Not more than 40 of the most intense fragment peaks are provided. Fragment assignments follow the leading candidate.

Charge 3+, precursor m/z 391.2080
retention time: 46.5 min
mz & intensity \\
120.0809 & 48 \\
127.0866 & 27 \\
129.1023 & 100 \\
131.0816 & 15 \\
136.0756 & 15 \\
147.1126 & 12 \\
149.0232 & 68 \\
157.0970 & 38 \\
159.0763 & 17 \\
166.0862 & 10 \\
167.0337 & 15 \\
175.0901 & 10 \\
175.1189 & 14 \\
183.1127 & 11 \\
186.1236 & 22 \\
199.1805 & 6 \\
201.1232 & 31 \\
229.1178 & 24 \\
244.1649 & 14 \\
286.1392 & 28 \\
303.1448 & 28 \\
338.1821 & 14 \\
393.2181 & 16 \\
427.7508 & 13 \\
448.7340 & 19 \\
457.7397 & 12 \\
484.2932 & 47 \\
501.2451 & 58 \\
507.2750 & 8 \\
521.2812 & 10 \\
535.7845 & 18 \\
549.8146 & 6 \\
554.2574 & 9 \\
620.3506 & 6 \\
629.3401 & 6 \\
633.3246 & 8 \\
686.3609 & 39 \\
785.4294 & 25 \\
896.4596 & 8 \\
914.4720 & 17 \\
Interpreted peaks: y1 +F (166.0862) | y2 +H (303.1448) | y4 +PT (501.2451) | y5 +K (629.3401) | y6 +G (686.3609) | y7 +V (785.4294) | y7^2 (393.2181) | y8 +E (914.4720) | y8^2 (457.7397) | y9^2 +V (507.2750) | y10^2 +G (535.7845) | b2 +TG (159.0763) | y8-18 (896.4596) | y8-18^2 (448.7340) | a2 (131.0816) | int(GVE) (286.1392) | immonium F (120.0809)
Sequences that fit:
1. TGVEVGKPTHF [almost certain]
Theoretical neutral mass: 1170.6033 Da | Precursor mass error: -1.0 ppm | Share of listed intensity explained: 42% | From protein: Filamin-C (FLNC, Q14315) | Position in protein: 880-890 | Organism: Homo sapiens | Specificity: one end was not made by the enzyme | Stretches of unproven order: P8-T9

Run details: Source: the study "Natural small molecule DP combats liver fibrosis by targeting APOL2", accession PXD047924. Sample: Homo sapiens. Protease used: trypsin. Instrument = Q Exactive; fragmentation = HCD.